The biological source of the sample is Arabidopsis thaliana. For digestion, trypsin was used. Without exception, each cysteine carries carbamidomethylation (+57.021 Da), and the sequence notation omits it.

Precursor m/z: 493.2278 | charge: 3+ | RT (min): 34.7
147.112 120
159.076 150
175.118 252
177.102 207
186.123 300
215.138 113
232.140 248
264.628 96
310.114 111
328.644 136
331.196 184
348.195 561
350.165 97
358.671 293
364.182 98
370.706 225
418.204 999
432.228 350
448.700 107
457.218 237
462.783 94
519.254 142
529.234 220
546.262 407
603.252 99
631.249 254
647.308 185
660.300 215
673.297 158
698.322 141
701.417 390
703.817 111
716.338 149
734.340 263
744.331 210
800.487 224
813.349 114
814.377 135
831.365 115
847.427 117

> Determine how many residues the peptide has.
14 residues long.

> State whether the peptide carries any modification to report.
Nope.

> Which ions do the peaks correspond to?
y1 +R: 175.118
y2 +G: 232.140
y4 +GE: 418.204
y5 +Q: 546.262
y6 +T: 647.308
y7 +S: 734.340
y8 +I: 847.427
y12 2+: 660.300
y13 2+ +S: 703.817
b2 +AS: 159.076
b6: 631.249
b7 +I: 744.331
b8 +S: 831.365
y5-NH3: 529.234
y5-H2O 2+: 264.628
y7-H2O: 716.338
y7-H2O 2+: 358.671
b8-H2O: 813.349
a6: 603.252
int DGH: 310.114

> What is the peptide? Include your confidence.
ASDGHYISTQGEGR - 99%

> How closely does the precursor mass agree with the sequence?
m/z calculated: 493.2271. Resulting error: +1.5 ppm.